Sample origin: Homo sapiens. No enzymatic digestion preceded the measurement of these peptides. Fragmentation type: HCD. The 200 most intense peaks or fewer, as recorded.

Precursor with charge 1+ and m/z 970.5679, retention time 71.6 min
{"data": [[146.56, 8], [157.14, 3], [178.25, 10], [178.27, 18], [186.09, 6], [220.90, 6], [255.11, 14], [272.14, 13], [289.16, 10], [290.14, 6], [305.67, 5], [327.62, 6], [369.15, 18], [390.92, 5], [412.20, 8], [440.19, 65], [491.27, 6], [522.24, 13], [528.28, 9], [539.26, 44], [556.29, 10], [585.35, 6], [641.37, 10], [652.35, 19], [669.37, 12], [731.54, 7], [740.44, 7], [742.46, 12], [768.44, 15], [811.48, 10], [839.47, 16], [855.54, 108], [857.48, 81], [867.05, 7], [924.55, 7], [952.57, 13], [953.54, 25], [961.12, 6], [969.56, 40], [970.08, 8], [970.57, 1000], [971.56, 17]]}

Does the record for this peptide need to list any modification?
None.

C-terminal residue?
Leucine or isoleucine (L/I).

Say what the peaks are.
855.54 (y8) | 272.14 (b2) | 556.29 (b5) | 669.37 (b6) | 768.44 (b7) | 839.47 (b8) | 440.19 (b4-NH3) | 539.26 (b5-NH3) | 652.35 (b6-NH3) | 740.44 (a7) | 811.48 (a8) | 952.57 (p-H2O) | 953.54 (p-NH3) | 970.57 (p) | 186.09 (internal-NA) | 971.56 (p isotope)

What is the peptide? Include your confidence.
DRNAVIVAL (99%)

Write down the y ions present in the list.
y8.

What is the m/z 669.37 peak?
The signal at m/z 669.37 corresponds to b6, namely the first 6 residues (DRNAVI), charge 1+.

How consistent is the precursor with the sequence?
With a calculated m/z of 970.5680, the error comes to -0.1 ppm.